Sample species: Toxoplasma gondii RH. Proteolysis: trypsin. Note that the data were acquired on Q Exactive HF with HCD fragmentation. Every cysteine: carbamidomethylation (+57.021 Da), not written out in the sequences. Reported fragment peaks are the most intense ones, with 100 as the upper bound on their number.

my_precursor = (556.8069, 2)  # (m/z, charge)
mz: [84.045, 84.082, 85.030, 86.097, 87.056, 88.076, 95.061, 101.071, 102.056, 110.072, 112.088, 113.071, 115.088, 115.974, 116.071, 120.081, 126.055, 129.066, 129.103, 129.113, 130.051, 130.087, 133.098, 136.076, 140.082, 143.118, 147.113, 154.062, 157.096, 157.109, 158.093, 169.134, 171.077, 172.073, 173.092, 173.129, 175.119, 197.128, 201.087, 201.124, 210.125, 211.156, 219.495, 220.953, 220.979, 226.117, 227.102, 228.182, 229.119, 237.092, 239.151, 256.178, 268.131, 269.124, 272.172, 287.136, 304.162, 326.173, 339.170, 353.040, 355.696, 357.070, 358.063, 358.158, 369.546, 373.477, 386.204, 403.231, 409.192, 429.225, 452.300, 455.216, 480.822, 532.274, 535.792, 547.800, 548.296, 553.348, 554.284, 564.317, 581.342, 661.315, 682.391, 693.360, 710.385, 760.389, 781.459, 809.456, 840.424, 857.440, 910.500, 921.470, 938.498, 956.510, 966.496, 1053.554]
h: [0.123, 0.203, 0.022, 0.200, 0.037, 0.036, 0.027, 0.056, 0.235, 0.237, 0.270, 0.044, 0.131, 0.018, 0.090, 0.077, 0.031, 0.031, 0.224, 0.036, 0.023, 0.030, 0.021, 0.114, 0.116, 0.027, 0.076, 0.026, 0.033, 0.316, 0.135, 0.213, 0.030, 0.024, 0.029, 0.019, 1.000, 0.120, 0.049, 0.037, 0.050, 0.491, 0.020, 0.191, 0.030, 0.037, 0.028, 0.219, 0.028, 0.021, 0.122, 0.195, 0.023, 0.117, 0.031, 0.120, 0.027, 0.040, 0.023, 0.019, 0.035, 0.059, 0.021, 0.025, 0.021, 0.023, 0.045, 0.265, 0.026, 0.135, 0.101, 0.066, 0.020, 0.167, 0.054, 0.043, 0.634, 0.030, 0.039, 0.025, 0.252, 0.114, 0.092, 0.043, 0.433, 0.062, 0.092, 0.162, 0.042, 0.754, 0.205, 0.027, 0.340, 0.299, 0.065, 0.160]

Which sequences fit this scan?
RVPVEEVER
How sure: 0.99

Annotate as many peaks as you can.
imm E-H2O 84.05, imm E 102.06, imm R-NH3 112.09, a1 129.11, y1-H2O 157.11, y1-NH3 158.09, internal VP-CO 169.13, y1 175.12, internal VP 197.13, internal VE-CO 201.12, a2 228.18, internal VE 229.12, b2-NH3 239.15, b2 256.18, y2-NH3 287.14, y2 304.16, internal PVE 326.17, b6++ 355.70, y3-NH3 386.20, y3 403.23, y7++ 429.23, b4 452.30, internal PVEE 455.22, y4 532.27, precursor-H2O++ 547.80, precursor-NH3++ 548.30, a5 553.35, internal PVEEV 554.28, b5-NH3 564.32, b5 581.34, y5 661.32, a6 682.39, b6-NH3 693.36, b6 710.39, y6 760.39, a7 781.46, b7 809.46, y7 857.44, a8 910.50, b8-NH3 921.47, b8 938.50, y8 956.51

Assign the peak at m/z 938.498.
It is b8 at m/z 938.498: the first 8 residues (RVPVEEVE), charge 1+.

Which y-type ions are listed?
y1, y2, y3, y4, y5, y6, y7 and y8.